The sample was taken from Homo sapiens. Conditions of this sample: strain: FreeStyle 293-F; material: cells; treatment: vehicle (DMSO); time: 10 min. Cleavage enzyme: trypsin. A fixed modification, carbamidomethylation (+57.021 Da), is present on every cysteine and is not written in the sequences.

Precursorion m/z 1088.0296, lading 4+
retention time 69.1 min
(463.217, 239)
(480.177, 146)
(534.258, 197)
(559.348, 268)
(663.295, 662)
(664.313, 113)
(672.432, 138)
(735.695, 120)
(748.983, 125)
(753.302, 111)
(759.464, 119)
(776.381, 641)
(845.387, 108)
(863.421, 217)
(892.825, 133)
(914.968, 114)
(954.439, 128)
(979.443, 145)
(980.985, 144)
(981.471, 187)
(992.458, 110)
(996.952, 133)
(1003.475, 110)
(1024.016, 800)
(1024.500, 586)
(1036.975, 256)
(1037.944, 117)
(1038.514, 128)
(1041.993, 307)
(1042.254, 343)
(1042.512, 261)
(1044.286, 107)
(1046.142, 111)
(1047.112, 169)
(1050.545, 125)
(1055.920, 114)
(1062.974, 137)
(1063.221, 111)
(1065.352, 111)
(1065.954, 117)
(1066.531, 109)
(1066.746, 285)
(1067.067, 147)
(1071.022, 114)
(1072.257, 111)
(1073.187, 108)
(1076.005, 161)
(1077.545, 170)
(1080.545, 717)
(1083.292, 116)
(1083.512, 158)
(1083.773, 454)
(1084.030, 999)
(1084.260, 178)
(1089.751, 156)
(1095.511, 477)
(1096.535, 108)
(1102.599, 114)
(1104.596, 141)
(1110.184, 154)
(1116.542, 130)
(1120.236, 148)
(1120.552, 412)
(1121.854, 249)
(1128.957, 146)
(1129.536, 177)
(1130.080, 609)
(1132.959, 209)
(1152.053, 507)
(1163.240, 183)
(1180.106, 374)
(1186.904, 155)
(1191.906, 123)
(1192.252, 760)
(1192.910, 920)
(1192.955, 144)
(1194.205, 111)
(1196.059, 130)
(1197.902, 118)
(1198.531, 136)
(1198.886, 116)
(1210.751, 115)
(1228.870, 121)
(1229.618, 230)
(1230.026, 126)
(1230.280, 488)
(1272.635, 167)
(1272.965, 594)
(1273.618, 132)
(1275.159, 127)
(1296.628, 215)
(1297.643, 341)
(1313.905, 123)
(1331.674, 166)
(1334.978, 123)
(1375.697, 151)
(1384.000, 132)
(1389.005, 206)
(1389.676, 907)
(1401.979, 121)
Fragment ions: 463.217 b4, 534.258 b5, 559.348 y5, 663.295 b6, 672.432 y6, 759.464 y7, 776.381 b7, 845.387 b8-18, 863.421 b8, 914.968 y16(2+), 1024.016 y18(2+), 1036.975 b19-18(2+), 1080.545 y19(2+), 1083.773 precursor-17(4+), 1084.030 precursor-17(4+) 13C, 1095.511 b20(2+), 1102.599 y10, 1120.236 y30(3+), 1130.080 y20(2+), 1152.053 b21(2+), 1191.906 y32(3+), 1229.618 y33(3+), 1272.635 y34(3+), 1272.965 y34(3+) 13C, 1389.005 y37(3+)
Ranking: {"ALYDAELSQMQTHISDTSVVLSMDNNRNLDLDSIIAEVK": "fairly high, 90%"}
Mods: none; Calculated monoisotopic mass: 4348.1203 Da; Error: -7.1 ppm; Intensity explained: 38%; Cleavages seen: 15 of 38